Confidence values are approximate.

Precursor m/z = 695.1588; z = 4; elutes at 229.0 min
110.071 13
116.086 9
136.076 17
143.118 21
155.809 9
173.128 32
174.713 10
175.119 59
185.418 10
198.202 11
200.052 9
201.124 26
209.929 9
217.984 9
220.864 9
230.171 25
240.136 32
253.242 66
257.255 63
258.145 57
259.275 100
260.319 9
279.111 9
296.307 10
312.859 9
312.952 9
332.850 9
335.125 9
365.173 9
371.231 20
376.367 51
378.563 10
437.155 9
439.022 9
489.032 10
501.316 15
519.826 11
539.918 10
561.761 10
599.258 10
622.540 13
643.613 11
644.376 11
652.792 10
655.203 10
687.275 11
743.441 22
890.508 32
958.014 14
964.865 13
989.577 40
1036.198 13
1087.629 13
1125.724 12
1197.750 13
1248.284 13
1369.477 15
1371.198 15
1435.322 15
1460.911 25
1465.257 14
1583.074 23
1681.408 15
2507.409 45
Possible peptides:
1. ISGLIYEETRGVLK(tmt)VFLENVIR: 0.90
Chemical formula: C125[13C]4H214N31[15N]O35
Error: +0.3 ppm
Bonds covered: 8 of 21
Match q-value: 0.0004
Order not shown by the fragments: I1-S2, I5-K14, L17-E18, N19-I21
Fragment annotation:
110.071 13 unknown
116.086 9 unknown
136.076 17 imm Y
143.118 21 unknown
155.809 9 unknown
173.128 32 a2
174.713 10 unknown
175.119 59 y1
185.418 10 unknown
198.202 11 unknown
200.052 9 unknown
201.124 26 b2
209.929 9 unknown
217.984 9 unknown
220.864 9 unknown
230.171 25 whole tag
240.136 32 b3-H2O
253.242 66 unknown
257.255 63 unknown
258.145 57 b3
259.275 100 unknown
260.319 9 unknown
279.111 9 unknown
296.307 10 unknown
312.859 9 unknown
312.952 9 unknown
332.850 9 unknown
335.125 9 unknown
365.173 9 unknown
371.231 20 b4
376.367 51 unknown
378.563 10 unknown
437.155 9 unknown
439.022 9 unknown
489.032 10 unknown
501.316 15 y4
519.826 11 unknown
539.918 10 unknown
561.761 10 unknown
599.258 10 unknown
622.540 13 unknown
643.613 11 unknown
644.376 11 unknown
652.792 10 unknown
655.203 10 unknown
687.275 11 unknown
743.441 22 y6
890.508 32 y7
958.014 14 unknown
964.865 13 unknown
989.577 40 y8
1036.198 13 unknown
1087.629 13 unknown
1125.724 12 unknown
1197.750 13 unknown
1248.284 13 unknown
1369.477 15 unknown
1371.198 15 unknown
1435.322 15 unknown
1460.911 25 unknown
1465.257 14 unknown
1583.074 23 unknown
1681.408 15 unknown
2507.409 45 unknown

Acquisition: The specimen is from Mytilus galloprovincialis. Recorded for this sample: run type: fraction series; material: gills; mixed conditions: control, solvent control (acetone) and TDCPP 10 µg/L at 7 and 28 days; extract: high pH reversed-phase peptide fraction; fraction: fraction 8. Proteins were cut into peptides with trypsin. MS used: LTQ Orbitrap Elite.